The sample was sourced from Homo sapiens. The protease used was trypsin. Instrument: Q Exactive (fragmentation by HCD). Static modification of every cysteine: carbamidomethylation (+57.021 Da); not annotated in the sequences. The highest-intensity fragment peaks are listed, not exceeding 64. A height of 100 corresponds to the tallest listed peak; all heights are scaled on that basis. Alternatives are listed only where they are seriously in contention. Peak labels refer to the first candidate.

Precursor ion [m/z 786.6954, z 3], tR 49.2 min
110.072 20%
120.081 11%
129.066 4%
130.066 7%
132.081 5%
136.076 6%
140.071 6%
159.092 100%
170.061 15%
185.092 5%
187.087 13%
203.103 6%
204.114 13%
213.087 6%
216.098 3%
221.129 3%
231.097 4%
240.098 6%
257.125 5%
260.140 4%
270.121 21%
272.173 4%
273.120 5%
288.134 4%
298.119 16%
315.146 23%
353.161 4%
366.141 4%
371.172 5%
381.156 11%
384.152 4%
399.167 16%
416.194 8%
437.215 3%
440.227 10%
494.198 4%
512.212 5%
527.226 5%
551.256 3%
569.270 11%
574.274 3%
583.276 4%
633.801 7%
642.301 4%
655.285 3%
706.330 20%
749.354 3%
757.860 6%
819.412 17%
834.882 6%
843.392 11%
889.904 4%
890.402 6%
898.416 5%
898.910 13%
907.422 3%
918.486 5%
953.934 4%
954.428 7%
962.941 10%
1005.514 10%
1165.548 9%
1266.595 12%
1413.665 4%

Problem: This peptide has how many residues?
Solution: Its length is 20 residues.

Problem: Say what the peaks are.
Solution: 270.121 y(2) | 440.227 y(4) | 569.270 y(5) | 706.330 y(6) | 819.412 y(7) | 918.486 y(8) | 1005.514 y(9) | 1165.548 y(10) | 583.276 y(10)^2 | 1266.595 y(11) | 633.801 y(11)^2 | 1413.665 y(12) | 757.860 y(13)^2 | 843.392 y(15)^2 | 907.422 y(16)^2 | 231.097 b(2) | 551.256 y(5)-H2O | 574.274 y(10)-H2O^2 | 834.882 y(15)-NH3^2 | 898.416 y(16)-H2O^2 | 898.910 y(16)-NH3^2 | 962.941 y(17)-NH3^2 | 213.087 b(2)-H2O | 399.167 b(3)-H2O | 527.226 b(4)-H2O | 655.285 b(5)-H2O | 203.103 a(2) | 216.098 internal NT | 257.125 internal QQ | 260.140 internal TW-CO | 273.120 internal GNT | 288.134 internal TW | 315.146 internal WQ | 416.194 internal TWQ | 437.215 internal LHEG | 110.072 immonium H | 120.081 immonium F | 159.092 immonium W

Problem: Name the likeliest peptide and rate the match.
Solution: ETWQQGNTFTCSVLHEGLHN, probability 99%

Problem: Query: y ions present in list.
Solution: y2, y4, y5, y6, y7, y8, y9, y10, y11, y12, y13, y15 and y16.

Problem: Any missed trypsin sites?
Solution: Missed cleavages: none.

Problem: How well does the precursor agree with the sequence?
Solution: A theoretical m/z of 786.6904 puts the error at +6.3 ppm.